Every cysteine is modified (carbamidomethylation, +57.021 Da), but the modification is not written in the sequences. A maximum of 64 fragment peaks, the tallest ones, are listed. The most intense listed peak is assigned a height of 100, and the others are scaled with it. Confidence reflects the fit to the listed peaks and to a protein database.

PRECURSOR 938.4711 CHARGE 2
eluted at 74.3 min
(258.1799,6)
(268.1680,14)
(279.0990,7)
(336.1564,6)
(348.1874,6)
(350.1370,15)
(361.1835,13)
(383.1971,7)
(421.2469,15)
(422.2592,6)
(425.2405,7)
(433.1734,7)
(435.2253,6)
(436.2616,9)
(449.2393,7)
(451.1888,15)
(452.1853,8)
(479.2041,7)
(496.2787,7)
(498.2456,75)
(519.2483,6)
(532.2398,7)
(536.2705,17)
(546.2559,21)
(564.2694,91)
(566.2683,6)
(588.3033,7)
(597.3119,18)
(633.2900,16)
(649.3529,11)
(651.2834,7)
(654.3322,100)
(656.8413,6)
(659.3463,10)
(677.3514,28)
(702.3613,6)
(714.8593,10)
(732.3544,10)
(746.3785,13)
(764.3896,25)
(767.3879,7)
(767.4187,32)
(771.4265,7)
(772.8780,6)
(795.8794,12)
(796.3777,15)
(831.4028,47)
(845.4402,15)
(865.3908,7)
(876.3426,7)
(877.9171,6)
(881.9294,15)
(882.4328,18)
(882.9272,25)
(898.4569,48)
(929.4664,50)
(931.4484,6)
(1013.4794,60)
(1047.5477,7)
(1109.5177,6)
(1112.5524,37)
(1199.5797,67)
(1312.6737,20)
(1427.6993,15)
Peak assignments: y3 +ADR at 361.1835 | y4 +H at 498.2456 | y5 +V at 597.3119 | y6 +G at 654.3322 | y7 +L at 767.4187 | y8 +M at 898.4569 | y9 +D at 1013.4794 | y10 +V at 1112.5524 | y11 +S at 1199.5797 | y12 +L at 1312.6737 | y12^2 at 656.8413 | y13 +D at 1427.6993 | y14^2 +Y at 795.8794 | y15^2 +A at 831.4028 | y16^2 +T at 881.9294 | b4 at 449.2393 | b5 +D at 564.2694 | b6 +L at 677.3514 | b7 +S at 764.3896 | b10 +VDM at 1109.5177 | b3-18 at 268.1680 | b5-18 at 546.2559 | b6-18 at 659.3463 | b7-18 at 746.3785 | b8-18 at 845.4402 | a3 at 258.1799 | a4 at 421.2469 | a5 at 536.2705 | a6 at 649.3529 | precursor-18^2 at 929.4664 | int(YD) at 279.0990 | int(TAY) at 336.1564 | int(AYD) at 350.1370 | int(SVDM) at 433.1734 | y14^2 M+1 at 796.3777 | y16^2 M+1 at 882.4328 | y16^2 M+2 at 882.9272
Peptide call: ITAYDLSVDMLGVHADR (firm)
Modifications: none
Formula: C81H130N22O27S
Theoretical neutral mass: 1874.9196 Da
Matched intensity: 83%
Bond coverage: 14 of 16
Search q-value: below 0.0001
Measured neutral mass: 1874.928 Da
Order not fixed by the main ion series: A15-R17

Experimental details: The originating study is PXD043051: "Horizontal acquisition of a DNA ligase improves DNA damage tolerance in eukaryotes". Derived from Adineta vaga. Bdelloid rotifer Adineta vaga was exposed to X-ray radiation and its soluble proteome was compared with non-irradiated animals at several times after irradiation. The aim was to find proteins induced by ionizing radiation, such as a horizontally acquired DNA ligase. Experimental condition: material: whole animal soluble protein extract. The proteins had been digested by trypsin. The mass spectrometer was timsTOF Pro.